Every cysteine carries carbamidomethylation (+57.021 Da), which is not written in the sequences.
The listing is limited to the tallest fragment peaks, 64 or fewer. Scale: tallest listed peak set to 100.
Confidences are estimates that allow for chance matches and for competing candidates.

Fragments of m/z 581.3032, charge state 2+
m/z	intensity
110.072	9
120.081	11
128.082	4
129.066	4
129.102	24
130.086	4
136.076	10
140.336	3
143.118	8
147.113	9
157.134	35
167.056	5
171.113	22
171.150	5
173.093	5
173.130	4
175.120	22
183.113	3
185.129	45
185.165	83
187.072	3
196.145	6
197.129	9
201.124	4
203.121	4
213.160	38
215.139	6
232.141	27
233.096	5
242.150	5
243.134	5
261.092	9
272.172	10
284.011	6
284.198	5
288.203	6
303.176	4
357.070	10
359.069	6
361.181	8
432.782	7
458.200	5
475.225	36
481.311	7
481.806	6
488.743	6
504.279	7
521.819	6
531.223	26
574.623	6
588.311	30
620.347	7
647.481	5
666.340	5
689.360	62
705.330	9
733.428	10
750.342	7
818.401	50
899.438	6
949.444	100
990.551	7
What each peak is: 175.120 y1, 232.141 y2, 361.181 y3, 475.225 y4, 588.311 y5, 689.360 y6, 818.401 y7, 949.444 y8, 213.160 b2, 458.200 y4-NH3, 185.165 a2, 187.072 int. EG, 197.129 int. TL-H2O, 215.139 int. TL, 233.096 int. ME-CO, 261.092 int. ME
Putative peptide: LVMETLNEGR
Chance of being right: 99%
Modifications: none | Monoisotopic mass: 1160.5860 Da | Precursor mass error: +5.1 ppm | Explained intensity: 55% | Backbone bonds with an ion: 8 of 9 | Neutral mass: 1160.592 Da

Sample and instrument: The analysed material came from Homo sapiens. Tandem mass spectra were obtained by HCD.